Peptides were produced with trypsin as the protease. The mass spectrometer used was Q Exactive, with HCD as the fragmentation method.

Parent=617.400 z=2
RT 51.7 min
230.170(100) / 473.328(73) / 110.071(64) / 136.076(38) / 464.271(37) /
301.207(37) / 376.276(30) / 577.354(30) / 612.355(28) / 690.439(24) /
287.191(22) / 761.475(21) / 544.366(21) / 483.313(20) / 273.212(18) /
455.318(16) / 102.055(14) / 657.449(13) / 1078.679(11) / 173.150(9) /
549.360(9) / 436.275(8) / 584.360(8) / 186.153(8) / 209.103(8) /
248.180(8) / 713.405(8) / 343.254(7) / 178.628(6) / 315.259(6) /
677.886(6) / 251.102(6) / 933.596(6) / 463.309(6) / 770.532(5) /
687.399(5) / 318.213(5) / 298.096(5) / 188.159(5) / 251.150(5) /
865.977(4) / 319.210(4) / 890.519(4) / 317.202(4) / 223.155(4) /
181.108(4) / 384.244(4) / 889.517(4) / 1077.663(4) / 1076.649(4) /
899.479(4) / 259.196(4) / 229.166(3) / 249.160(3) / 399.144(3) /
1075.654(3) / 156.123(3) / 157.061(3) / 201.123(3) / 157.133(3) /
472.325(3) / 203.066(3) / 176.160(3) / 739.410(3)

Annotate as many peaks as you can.
376.276 → y1 +K(+229.16)
473.328 → y2 +P
544.366 → y3 +A
657.449 → y4 +L
770.532 → y5 +I
933.596 → y6 +Y
301.207 → b1 +(+229.16)-A
464.271 → b2 +Y
577.354 → b3 +I
690.439 → b4 +L
761.475 → b5 +A
455.318 → y2-H2O
273.212 → a1
436.275 → a2
549.360 → a3
136.076 → immonium Y
230.170 → intact tag

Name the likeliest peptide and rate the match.
(+229.16)-AYILAPK(+229.16) (prob. 99%)

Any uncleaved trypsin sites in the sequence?
Zero.

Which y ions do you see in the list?
y1, y2, y3, y4, y5 and y6.

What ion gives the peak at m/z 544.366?
That peak, m/z 544.366, is y3: the last 3 residues (APK), charge 1+.

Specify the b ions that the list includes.
b1, b2, b3, b4 and b5.